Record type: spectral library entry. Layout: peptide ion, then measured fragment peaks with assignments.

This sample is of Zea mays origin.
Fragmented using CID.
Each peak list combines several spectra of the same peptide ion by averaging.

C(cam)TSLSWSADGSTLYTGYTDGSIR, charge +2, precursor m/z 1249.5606
> 262.081 16 (b2)
> 432.245 31 (y4)
> 462.192 29 (b4)
> 547.277 58 (y5)
> 549.228 38 (b5)
> 602.249 23
> 626.283 14
> 648.317 59 (y6)
> 699.276 32
> 707.317 21 (a6)
> 717.293 57 (b6-H2O)
> 735.302 53 (b6)
> 811.385 38 (y7)
> 822.333 42 (b7)
> 823.353 15
> 857.347 10
> 858.334 13
> 868.402 88 (y8)
> 875.357 23 (b8-H2O)
> 893.371 37 (b8)
> 969.454 100 (y9)
> 1008.400 32 (b9)
> 1124.456 17 (a11)
> 1132.511 79 (y10)
> 1152.446 34 (b11)
> 1232.038 45
> 1236.482 23
> 1240.536 67 (precursor-H2O^2)
> 1346.639 15 (y12)
> 1349.563 17
Reliability: 99%

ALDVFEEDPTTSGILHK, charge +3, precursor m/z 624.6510
> 277.113 29 (int FE)
> 300.148 50 (b3)
> 406.155 19 (int FEE)
> 477.267 29 (y9^2)
> 521.179 42 (int FEED)
> 567.352 24 (y5)
> 599.298 22 (y11^2)
> 654.382 43 (y6)
> 654.817 23 (y12-H2O^2)
> 663.816 29 (y12^2)
> 728.848 13
> 737.354 91 (y13^2)
> 755.430 57 (y7)
> 786.888 29 (y14^2)
> 844.400 42 (y15^2)
> 856.475 25 (y8)
> 935.519 16 (y9-H2O)
> 953.528 100 (y9)
> 1068.554 38 (y10)
> 1197.597 23 (y11)
Reliability: 99%